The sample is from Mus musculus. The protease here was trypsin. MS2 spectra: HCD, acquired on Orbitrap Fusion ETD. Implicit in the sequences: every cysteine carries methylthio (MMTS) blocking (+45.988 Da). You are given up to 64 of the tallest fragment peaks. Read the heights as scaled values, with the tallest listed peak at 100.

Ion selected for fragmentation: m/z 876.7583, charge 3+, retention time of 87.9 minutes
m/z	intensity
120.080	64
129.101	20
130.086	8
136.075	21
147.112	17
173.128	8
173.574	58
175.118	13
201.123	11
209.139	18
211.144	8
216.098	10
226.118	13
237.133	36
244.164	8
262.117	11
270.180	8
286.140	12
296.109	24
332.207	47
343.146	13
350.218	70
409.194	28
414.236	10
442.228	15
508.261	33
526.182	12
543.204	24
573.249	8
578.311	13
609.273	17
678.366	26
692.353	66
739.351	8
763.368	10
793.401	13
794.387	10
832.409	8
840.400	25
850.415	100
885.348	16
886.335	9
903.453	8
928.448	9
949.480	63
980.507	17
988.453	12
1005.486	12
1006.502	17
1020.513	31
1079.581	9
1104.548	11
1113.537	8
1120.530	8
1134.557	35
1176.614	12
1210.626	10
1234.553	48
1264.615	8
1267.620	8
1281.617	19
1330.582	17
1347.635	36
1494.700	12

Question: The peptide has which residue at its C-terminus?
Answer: Lysine (K)

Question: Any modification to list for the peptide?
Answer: No modifications to list.

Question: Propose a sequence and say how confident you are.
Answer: HVIPMNPNTDDLFNAVGDGIVLCK
Reliability: 0.99
Lower-ranked matches: none found

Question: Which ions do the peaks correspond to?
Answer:
* 120.080 = Imm-F
* 129.101 = y1-H2O
* 130.086 = y1-NH3
* 147.112 = y1
* 209.139 = a2
* 211.144 = IP internal
* 216.098 = NT internal
* 237.133 = b2
* 262.117 = FN internal
* 270.180 = GIV internal
* 286.140 = DGI internal
* 296.109 = y2
* 332.207 = b3-H2O
* 350.218 = b3
* 409.194 = y3
* 508.261 = y4
* 543.204 = PNTDD internal
* 578.311 = b5
* 609.273 = b11-NH3 2+
* 678.366 = y6
* 692.353 = b6
* 739.351 = b13-NH3 2+
* 793.401 = y7
* 832.409 = y8-H2O
* 840.400 = b15 2+
* 850.415 = y8
* 903.453 = b8
* 949.480 = y9
* 1020.513 = y10
* 1134.557 = y11
* 1234.553 = b11
* 1264.615 = y12-NH3
* 1281.617 = y12
* 1347.635 = b12
* 1494.700 = b13

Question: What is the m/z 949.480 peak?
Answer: That peak, m/z 949.480, is y9: the last 9 residues (VGDGIVLCK), charge 1+.

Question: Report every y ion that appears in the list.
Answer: y1, y2, y3, y4, y6, y7, y8, y9, y10, y11 and y12.

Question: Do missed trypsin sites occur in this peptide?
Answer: No missed cleavages.

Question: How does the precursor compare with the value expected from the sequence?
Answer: Referenced to the computed m/z of 876.7588, the error is -0.6 ppm.